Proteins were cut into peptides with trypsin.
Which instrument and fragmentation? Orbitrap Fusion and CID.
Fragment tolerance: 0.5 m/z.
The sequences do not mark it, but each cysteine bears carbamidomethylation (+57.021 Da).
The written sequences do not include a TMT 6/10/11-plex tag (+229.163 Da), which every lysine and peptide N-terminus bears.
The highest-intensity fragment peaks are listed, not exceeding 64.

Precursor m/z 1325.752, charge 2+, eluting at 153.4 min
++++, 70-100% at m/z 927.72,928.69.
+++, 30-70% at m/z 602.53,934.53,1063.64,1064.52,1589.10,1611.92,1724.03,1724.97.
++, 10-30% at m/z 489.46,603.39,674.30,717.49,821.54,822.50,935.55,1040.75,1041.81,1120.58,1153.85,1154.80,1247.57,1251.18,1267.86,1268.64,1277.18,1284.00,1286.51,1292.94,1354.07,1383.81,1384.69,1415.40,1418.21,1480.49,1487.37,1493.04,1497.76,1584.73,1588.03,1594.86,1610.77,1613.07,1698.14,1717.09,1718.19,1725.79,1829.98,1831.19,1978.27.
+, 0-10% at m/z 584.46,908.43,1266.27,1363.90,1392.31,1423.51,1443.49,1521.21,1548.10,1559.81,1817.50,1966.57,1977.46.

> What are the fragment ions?
489.46 y2, 602.53 y3, 717.49 y4, 927.72 y6, 1040.75 y7, 1153.85 y8, 1383.81 y10, 1588.03 y12, 1717.09 y13, 603.39 b3, 674.30 b4, 821.54 b5, 934.53 b6, 1063.64 b7, 1120.58 b8, 1497.76 b11, 1610.77 b12, 1724.03 b13, 584.46 y3-H2O, 928.69 y6 13C, 935.55 b6 13C, 1041.81 y7 13C, 1154.80 y8 13C, 1384.69 y10 13C, 1718.19 y13 13C, 1724.97 b13 13C

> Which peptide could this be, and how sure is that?
QMNAFLEGFTELLPIDLIK (prob. 0.99)